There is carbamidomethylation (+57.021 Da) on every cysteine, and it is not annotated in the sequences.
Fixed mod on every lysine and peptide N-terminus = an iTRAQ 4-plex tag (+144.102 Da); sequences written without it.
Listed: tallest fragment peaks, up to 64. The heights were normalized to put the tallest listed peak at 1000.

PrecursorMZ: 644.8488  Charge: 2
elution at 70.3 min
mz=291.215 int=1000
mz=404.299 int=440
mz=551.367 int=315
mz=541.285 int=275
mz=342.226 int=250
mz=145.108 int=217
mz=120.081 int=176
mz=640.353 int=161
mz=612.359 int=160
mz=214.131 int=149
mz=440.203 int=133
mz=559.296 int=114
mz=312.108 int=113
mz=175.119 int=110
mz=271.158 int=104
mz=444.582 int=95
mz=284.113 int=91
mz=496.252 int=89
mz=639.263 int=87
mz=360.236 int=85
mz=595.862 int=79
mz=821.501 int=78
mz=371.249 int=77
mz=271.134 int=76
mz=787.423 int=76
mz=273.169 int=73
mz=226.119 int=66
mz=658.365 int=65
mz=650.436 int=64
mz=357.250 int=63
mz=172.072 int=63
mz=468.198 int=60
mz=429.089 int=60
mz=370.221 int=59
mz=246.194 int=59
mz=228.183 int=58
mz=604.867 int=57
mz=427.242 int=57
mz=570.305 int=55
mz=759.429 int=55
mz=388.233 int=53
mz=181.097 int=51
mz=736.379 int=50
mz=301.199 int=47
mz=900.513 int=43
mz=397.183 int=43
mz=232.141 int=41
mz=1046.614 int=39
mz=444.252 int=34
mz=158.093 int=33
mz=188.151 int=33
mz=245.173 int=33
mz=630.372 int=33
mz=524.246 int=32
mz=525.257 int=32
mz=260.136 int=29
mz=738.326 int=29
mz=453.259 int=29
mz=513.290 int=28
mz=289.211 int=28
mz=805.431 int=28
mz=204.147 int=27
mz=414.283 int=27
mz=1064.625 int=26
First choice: S[+79.9663]GVGNVFIK
Conf.: secure
Mods: phosphorylation on S1; Calculated monoisotopic mass: 1287.6832 Da; Explained intensity: 57%; Cleavages seen: 6 of 8; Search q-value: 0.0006; Observed mass: 1287.683 Da
Ion assignments:
imm. F 120.081
whole tag 145.108
int. GN 172.072
a1 284.113
y1 291.215
b1 312.108
b3-H3PO4 370.221
y2 404.299
b4-H3PO4 427.242
a3 440.203
b3 468.198
b5-H3PO4 541.285
y3 551.367
precursor-H3PO4²⁺ 595.862
b5 639.263
b6-H3PO4 640.353
y4 650.436
b6 738.326
b7-H3PO4 787.423
y6 821.501
b8-H3PO4 900.513

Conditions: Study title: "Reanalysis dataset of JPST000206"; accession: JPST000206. Sample species: Homo sapiens. Conditions of this sample: strain: HCT116; material: cells; extract: IMAC phosphopeptide enrichment; itraq mix: metastatic clone (116, 117) and non-metastatic parent clone (114, 115). Proteins were digested with trypsin. Instrument for these spectra: LTQ Orbitrap Velos.